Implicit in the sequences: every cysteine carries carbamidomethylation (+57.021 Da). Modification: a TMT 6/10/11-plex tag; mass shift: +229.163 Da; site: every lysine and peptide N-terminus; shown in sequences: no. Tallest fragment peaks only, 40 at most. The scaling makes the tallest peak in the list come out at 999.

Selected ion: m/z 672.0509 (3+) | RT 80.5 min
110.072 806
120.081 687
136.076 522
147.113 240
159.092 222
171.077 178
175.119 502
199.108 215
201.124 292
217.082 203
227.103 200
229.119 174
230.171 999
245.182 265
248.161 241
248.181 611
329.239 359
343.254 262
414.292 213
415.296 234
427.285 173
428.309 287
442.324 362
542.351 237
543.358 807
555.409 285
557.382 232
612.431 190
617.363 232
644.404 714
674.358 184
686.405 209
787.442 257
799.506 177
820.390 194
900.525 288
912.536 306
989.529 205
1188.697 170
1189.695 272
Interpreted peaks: y1 +R = 175.119, y5 = 617.363, y9 = 989.529, b1 +V = 329.239, b2 +L = 442.324, b3 +I = 555.409, b4 +G = 612.431, b7 +GQD = 912.536, whole tag = 230.171
Shortlist:
* VLIGGQDISAVDLESLR: 99%
Modifications: only the fixed ones | Elemental formula: C85[13C]4H153N22[15N]O29 | Monoisotopic mass: 2013.1309 Da | Error: -0.0 ppm | Bond coverage: 8 of 16 | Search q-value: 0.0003 | Observed mass: 2013.131 Da | Residues the ladder does not order: G5-D7, S9-D12, L13-L16

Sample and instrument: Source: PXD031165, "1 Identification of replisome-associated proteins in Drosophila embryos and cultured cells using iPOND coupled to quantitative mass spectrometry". The sample material stems from Drosophila melanogaster. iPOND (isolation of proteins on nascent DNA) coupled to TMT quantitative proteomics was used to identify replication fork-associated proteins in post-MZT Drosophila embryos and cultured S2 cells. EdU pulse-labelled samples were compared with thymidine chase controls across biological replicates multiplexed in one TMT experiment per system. Experimental condition: extract: iPOND streptavidin pull-down of EdU-labelled nascent chromatin; multiplexed conditions: EdU pulse and thymidine chase replicates. Enzyme: trypsin. Which fragmentation method? HCD.